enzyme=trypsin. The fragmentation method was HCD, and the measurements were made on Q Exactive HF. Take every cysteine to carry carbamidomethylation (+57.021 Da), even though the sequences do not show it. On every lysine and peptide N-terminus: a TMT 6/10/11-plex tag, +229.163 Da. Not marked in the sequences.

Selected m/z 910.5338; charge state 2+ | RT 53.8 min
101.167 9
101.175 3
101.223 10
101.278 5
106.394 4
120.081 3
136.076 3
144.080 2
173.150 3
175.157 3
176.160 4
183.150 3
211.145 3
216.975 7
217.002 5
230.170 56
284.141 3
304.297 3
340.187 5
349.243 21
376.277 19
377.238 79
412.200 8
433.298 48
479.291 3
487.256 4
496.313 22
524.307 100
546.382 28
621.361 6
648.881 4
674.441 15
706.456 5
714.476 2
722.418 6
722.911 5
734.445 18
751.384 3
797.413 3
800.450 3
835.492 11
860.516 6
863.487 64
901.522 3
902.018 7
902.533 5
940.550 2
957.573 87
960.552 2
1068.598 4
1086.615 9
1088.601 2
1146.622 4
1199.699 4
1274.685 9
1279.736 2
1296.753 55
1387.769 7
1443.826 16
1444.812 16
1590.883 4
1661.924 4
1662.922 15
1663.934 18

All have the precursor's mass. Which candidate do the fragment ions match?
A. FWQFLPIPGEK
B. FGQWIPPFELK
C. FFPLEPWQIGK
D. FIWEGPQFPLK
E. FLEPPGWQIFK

C - FFPLEPWQIGK.

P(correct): 99%
Fragment matches: b2 (524.307); y6 (957.573); b1 (377.238); b5 (863.487); tag ion (230.170); y9 (1296.753); y2 (433.298); y3 (546.382); a2 (496.313); a1 (349.243); y1 (376.277); b4 (734.445); y10 (1443.826); y4 (674.441); a5 (835.492); y7 (1086.615); b8 (1274.685); int. PWQ (412.200); p-NH3++ (902.018); b9 (1387.769); y10++ (722.418); y5 (860.516); b3 (621.361); int. PLE (340.187); y8 (1199.699); b7 (1146.622); y9++ (648.881); int. FPLE (487.256); y7-H2O (1068.598); immonium F (120.081); int. PL (211.145); int. PLEPWQ (751.384); p-H2O++ (901.522); int. PL-CO (183.150); int. PW (284.141); y6++ (479.291); y6-NH3 (940.550); y9-NH3 (1279.736)